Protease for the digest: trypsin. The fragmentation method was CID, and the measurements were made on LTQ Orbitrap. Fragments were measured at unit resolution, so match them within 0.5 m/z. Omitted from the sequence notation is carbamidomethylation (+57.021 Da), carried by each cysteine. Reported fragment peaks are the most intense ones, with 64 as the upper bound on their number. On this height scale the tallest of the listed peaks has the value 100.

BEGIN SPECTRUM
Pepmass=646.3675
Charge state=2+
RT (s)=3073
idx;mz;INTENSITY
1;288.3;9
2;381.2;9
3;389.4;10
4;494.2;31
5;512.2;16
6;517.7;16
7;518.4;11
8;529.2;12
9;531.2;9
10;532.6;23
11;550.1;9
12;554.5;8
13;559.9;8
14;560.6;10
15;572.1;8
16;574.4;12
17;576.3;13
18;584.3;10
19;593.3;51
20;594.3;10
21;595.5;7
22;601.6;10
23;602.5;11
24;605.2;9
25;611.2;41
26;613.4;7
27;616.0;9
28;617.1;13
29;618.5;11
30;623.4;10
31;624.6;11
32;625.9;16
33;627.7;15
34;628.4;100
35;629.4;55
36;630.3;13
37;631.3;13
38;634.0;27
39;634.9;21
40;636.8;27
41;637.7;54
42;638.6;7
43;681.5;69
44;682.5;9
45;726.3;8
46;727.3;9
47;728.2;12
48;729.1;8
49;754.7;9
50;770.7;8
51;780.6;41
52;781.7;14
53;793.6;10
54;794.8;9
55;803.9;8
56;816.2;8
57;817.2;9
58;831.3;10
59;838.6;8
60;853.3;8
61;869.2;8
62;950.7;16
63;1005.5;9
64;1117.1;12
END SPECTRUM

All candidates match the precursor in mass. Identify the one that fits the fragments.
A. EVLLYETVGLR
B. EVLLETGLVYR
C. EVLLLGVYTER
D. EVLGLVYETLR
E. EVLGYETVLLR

D, which is EVLGLVYETLR. Counting the matched b and y ions gives 5 for A, 5 for B, 3 for C, 10 for D and 5 for E.

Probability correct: 99%
Annotation: y2 at 288.3 | b4-H2O at 381.2 | y3 at 389.4 | y4 at 518.4 | y9++ at 532.6 | precursor-H2O++ at 637.7 | y5 at 681.5 | y5 isotope at 682.5 | y6 at 780.6 | y6 isotope at 781.7 | y8 at 950.7